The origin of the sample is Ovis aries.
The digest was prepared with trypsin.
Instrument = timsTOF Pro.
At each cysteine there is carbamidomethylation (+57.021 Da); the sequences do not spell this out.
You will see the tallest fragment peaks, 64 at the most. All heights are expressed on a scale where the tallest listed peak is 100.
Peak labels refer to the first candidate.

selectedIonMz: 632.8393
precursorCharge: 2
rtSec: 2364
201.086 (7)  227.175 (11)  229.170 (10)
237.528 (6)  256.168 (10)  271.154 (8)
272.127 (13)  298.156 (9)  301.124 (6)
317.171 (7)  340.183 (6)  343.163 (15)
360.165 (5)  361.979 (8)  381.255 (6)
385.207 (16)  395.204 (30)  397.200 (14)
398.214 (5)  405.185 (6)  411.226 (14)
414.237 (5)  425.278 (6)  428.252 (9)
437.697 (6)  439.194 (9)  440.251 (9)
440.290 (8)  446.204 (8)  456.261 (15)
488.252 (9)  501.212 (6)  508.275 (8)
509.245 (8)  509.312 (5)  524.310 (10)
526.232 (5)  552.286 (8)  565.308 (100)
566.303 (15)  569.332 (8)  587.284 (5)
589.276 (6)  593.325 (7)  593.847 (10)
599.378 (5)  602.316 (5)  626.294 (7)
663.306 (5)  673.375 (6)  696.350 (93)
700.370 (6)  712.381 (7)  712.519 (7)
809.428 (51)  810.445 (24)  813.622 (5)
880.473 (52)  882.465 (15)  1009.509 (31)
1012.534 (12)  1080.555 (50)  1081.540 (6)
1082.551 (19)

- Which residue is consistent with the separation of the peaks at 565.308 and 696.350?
  Gap: 131.042 | Match: methionine (M) | Residue mass: 131.040

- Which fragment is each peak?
  - 201.086: internal-AE
- 256.168: b3
- 272.127: internal-AEA
- 385.207: b4
- 395.204: y3
- 565.308: y5
- 569.332: b6
- 696.350: y6
- 700.370: b7
- 809.428: y7
- 880.473: y8
- 1009.509: y9
- 1080.555: y10

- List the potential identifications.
  ALAEALMGLGYR
Confidence: 0.99

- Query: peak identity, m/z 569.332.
  m/z 569.332 is identified as b6, representing the first 6 residues (ALAEAL), charge 1+.